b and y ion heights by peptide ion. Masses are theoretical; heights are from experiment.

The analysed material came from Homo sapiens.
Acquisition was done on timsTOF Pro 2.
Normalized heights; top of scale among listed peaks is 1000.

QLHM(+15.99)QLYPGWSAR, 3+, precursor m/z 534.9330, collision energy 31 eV
- 930.450 = 494 = b7
- 767.387 = 243 = b6
- 673.342 = 1000 = y6
- 654.303 = 376 = b5
- 576.289 = 294 = y5
- 519.267 = 376 = y4
- 418.706 = 702 = y7²⁺
- 337.174 = 776 = y6²⁺

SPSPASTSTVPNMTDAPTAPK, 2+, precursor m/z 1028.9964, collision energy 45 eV
- 1544.690 = 323 = b16
- 1473.653 = 402 = b15
- 1342.667 = 323 = y13
- 1241.620 = 726 = y12
- 1142.551 = 506 = y11
- 915.442 = 817 = b10
- 816.373 = 555 = b9
- 800.415 = 994 = y8
- 715.326 = 634 = b8
- 628.294 = 585 = b7
- 584.340 = 628 = y6
- 513.303 = 683 = y5
- 440.214 = 1000 = b5
- 244.166 = 945 = y2

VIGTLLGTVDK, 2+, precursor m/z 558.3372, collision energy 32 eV
- 1016.599 = 246 = y10
- 903.515 = 280 = y9
- 846.493 = 938 = y8
- 745.445 = 177 = y7
- 632.361 = 1000 = y6
- 597.397 = 251 = b6
- 519.277 = 419 = y5
- 484.313 = 266 = b5
- 462.256 = 483 = y4
- 371.229 = 84 = b4
- 361.208 = 371 = y3
- 270.181 = 443 = b3
- 262.140 = 562 = y2
- 213.160 = 297 = b2

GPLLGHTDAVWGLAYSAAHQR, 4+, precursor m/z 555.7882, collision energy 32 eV
- 1073.549 = 283 = y10
- 961.510 = 489 = b10
- 903.443 = 342 = y8
- 832.406 = 897 = y7
- 791.405 = 243 = b8
- 669.343 = 522 = y6
- 630.318 = 621 = y11²⁺
- 582.311 = 864 = y5
- 575.330 = 382 = b6
- 574.298 = 551 = b11²⁺
- 537.278 = 485 = y10²⁺
- 511.274 = 1000 = y4
- 452.225 = 500 = y8²⁺
- 416.707 = 731 = y7²⁺
- 303.178 = 312 = y2

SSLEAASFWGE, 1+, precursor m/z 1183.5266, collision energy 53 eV
- 1036.473 = 491 = b10
- 1009.463 = 385 = y9
- 979.452 = 1000 = b9
- 793.373 = 106 = b8
- 767.336 = 280 = y7
- 696.299 = 234 = y6
- 646.304 = 459 = b7
- 625.262 = 743 = y5
- 559.272 = 321 = b6
- 538.230 = 849 = y4
- 488.235 = 688 = b5
- 391.161 = 587 = y3

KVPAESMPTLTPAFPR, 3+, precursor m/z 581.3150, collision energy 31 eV
- 1155.608 = 217 = b11
- 1054.560 = 291 = b10
- 999.562 = 272 = y9
- 941.476 = 231 = b9
- 902.509 = 360 = y8
- 801.462 = 319 = y7
- 743.376 = 267 = b7
- 688.378 = 316 = y6
- 612.335 = 385 = b6
- 587.330 = 1000 = y5
- 578.308 = 508 = b11²⁺
- 500.285 = 420 = y9²⁺
- 490.277 = 396 = y4
- 228.171 = 406 = b2

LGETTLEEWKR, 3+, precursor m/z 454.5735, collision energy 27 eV
- 1062.558 = 815 = y8
- 961.510 = 570 = y7
- 860.462 = 184 = y6
- 747.378 = 484 = y5
- 624.815 = 726 = y10²⁺
- 618.336 = 570 = y4
- 615.335 = 590 = b6
- 596.304 = 672 = y9²⁺
- 594.301 = 930 = b10²⁺
- 531.783 = 812 = y8²⁺
- 502.251 = 1000 = b5
- 489.293 = 795 = y3
- 481.259 = 562 = y7²⁺
- 430.735 = 410 = y6²⁺
- 303.214 = 558 = y2
- 300.155 = 652 = b3

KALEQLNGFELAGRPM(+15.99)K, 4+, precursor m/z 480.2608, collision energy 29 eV
- 917.487 = 862 = y8
- 854.473 = 667 = b8
- 788.445 = 376 = y7
- 683.409 = 545 = b6
- 675.361 = 661 = y6
- 674.856 = 190 = y12²⁺
- 604.324 = 381 = y5
- 570.325 = 720 = b5
- 561.292 = 825 = y10²⁺
- 547.302 = 984 = y4
- 532.781 = 799 = y9²⁺
- 459.247 = 704 = y8²⁺
- 442.266 = 683 = b4
- 394.726 = 1000 = y7²⁺
- 391.201 = 725 = y3
- 313.223 = 989 = b3

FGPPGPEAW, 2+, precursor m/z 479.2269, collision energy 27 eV
- 753.357 = 509 = y7
- 682.320 = 792 = b7
- 656.304 = 840 = y6
- 559.251 = 528 = y5
- 553.277 = 761 = b6
- 456.224 = 1000 = b5
- 399.203 = 779 = b4
- 302.150 = 656 = b3

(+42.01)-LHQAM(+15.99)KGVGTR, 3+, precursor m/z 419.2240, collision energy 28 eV
- 824.408 = 430 = b7
- 767.387 = 754 = b6
- 639.292 = 883 = b5
- 492.257 = 805 = b4
- 462.242 = 430 = b8²⁺
- 432.257 = 659 = y4
- 421.219 = 721 = b3
- 418.226 = 452 = y8²⁺
- 384.197 = 916 = b6²⁺
- 333.188 = 1000 = y3
- 276.167 = 933 = y2
- 245.143 = 916 = y5²⁺

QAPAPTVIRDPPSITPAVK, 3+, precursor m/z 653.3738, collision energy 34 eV
- 915.528 = 403 = y18²⁺
- 909.540 = 709 = y9
- 880.009 = 573 = y17²⁺
- 821.452 = 907 = b16²⁺
- 795.964 = 1000 = y15²⁺
- 747.438 = 597 = y14²⁺
- 696.914 = 488 = y13²⁺
- 665.362 = 500 = b7
- 647.380 = 847 = y12²⁺
- 414.271 = 391 = y4
- 368.193 = 536 = b4

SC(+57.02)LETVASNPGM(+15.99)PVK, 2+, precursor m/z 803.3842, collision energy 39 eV
- 1245.614 = 355 = y12
- 1116.572 = 360 = y11
- 1015.524 = 177 = y10
- 916.456 = 514 = y9
- 848.382 = 237 = b8
- 845.419 = 425 = y8
- 761.350 = 371 = b7
- 758.387 = 282 = y7
- 690.313 = 1000 = b6
- 644.344 = 602 = y6
- 591.244 = 231 = b5
- 490.269 = 541 = y4
- 490.197 = 433 = b4
- 361.154 = 207 = b3
- 343.234 = 210 = y3
- 248.070 = 285 = b2

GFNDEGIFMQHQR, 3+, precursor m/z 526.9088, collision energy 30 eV
- 1016.509 = 308 = y8
- 959.488 = 337 = y7
- 880.384 = 286 = b8
- 846.404 = 1000 = y6
- 699.336 = 593 = y5
- 687.815 = 498 = y11²⁺
- 573.280 = 561 = y9²⁺
- 568.295 = 498 = y4
- 508.758 = 967 = y8²⁺
- 440.236 = 168 = y3
- 434.167 = 267 = b4
- 303.178 = 641 = y2